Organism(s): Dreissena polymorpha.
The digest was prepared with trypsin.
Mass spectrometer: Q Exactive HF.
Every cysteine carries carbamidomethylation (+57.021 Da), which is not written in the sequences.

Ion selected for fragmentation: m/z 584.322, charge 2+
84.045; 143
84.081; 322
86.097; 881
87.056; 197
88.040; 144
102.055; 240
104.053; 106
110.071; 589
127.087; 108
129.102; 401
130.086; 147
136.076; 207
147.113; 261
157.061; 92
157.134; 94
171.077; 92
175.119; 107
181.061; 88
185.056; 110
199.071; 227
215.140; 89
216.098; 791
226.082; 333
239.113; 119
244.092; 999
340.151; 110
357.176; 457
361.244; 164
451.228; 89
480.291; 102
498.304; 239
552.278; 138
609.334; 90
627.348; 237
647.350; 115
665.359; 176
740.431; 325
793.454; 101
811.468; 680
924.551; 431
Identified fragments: imm(E-H2O) at 84.045, imm(K-NH3) at 84.081, imm(L/I) at 86.097, a1+ at 87.056, imm(E) at 102.055, imm(H) at 110.071, y1-H2O+ at 129.102, y1-NH3+ at 130.086, y1+ at 147.113, internal-TL at 215.140, a2+ at 216.098, b2-H2O+ at 226.082, internal-HT at 239.113, b2+ at 244.092, b3-NH3+ at 340.151, b3+ at 357.176, y3+ at 361.244, internal-ALEH at 451.228, y4-H2O+ at 480.291, y4+ at 498.304, y5-H2O+ at 609.334, y5+ at 627.348, y6+ at 740.431, y7-H2O+ at 793.454, y7+ at 811.468, y8+ at 924.551
Best match: NELALEHTLK [0.99]
Chemical formula: C51H86N14O17; Explained intensity: 83%; Bond coverage: 7 of 9; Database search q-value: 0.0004; Precursor neutral mass: 1166.629 Da; Order taken from the database: N1-E2, T8-L9